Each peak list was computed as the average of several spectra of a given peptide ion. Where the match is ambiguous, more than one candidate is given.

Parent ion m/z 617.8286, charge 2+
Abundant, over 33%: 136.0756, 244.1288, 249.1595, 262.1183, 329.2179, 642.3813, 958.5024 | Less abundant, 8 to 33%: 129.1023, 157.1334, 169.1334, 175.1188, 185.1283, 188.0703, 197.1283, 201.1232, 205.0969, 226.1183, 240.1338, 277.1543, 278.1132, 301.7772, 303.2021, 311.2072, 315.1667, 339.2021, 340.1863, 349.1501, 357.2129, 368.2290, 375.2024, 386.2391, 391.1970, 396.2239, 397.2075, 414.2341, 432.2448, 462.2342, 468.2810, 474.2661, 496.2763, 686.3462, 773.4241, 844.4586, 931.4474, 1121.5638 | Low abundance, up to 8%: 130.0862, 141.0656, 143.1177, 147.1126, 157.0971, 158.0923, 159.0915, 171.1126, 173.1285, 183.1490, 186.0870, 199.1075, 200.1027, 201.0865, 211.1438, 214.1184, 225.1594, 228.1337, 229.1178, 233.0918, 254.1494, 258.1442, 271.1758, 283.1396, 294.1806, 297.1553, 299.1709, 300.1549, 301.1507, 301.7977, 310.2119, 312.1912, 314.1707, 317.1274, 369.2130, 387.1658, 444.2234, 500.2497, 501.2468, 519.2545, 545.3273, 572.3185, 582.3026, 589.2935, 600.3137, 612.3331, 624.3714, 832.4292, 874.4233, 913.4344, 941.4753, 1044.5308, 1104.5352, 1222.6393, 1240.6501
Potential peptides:
1) IYNAMPLEGVK: 99%
Elemental formula: C56H91N13O16S | Share of listed intensity explained: 45% | Bonds covered: 9 of 10 | Protein: Phosphoserine aminotransferase (serC, P23721)
Interpreted peaks: 129.1023 y1-H2O, 130.0862 y1-NH3, 136.0756 imm(Y), 147.1126 y1, 249.1595 a2, 277.1543 b2, 300.1549 internal LEG, 303.2021 y3, 317.1274 internal NAM, 340.1863 internal PLE, 349.1501 internal YNA, 391.1970 b3, 397.2075 internal PLEG, 414.2341 y4-H2O, 432.2448 y4, 444.2234 b4-H2O, 462.2342 b4, 496.2763 internal PLEGV, 545.3273 y5, 624.3714 y6-H2O, 642.3813 y6, 773.4241 y7, 844.4586 y8, 941.4753 y9-NH3, 958.5024 y9, 1104.5352 y10-NH3, 1121.5638 y10

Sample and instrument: The analysed material came from Escherichia coli. The experiment used HCD for fragmentation.